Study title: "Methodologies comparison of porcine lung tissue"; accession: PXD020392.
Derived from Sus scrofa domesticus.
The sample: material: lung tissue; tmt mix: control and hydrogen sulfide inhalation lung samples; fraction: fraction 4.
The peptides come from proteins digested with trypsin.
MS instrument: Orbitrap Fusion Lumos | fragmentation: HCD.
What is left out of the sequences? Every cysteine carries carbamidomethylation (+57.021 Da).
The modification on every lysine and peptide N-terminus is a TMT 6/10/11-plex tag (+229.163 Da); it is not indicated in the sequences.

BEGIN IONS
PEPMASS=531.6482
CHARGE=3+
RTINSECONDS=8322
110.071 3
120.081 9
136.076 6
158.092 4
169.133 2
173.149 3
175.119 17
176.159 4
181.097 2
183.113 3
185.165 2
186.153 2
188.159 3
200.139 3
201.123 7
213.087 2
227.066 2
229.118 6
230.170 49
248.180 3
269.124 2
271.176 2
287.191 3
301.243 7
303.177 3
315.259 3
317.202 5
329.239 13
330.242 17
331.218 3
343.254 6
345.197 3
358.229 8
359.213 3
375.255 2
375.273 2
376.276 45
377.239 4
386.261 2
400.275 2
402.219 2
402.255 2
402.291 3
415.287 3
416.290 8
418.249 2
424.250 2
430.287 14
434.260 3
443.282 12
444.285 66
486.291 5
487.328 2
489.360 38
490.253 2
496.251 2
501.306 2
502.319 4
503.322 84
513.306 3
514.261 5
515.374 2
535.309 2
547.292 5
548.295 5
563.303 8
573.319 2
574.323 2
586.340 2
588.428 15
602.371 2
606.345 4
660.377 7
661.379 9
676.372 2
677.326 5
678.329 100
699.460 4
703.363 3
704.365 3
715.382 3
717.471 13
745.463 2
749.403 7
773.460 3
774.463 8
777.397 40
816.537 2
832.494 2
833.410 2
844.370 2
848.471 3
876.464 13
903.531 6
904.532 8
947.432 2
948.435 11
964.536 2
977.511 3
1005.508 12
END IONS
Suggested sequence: FGEDVVEVIK
Conf.: 99%
Could also be: none in contention
Modifications: only the fixed ones
Theoretical neutral mass: 1591.9227 Da
Bond coverage: 9 of 9
Observed mass: 1591.923 Da
Ion assignments: imm(F) 120.081; whole tag 230.170; y1 376.276; b1 377.239; b2 434.260; y2 489.360; a3 535.309; b3 563.303; y3 588.428; b4 678.329; y4-18 699.460; y4 717.471; a5 749.403; b5 777.397; y5 816.537; a6 848.471; b6 876.464; a7 977.511; b7 1005.508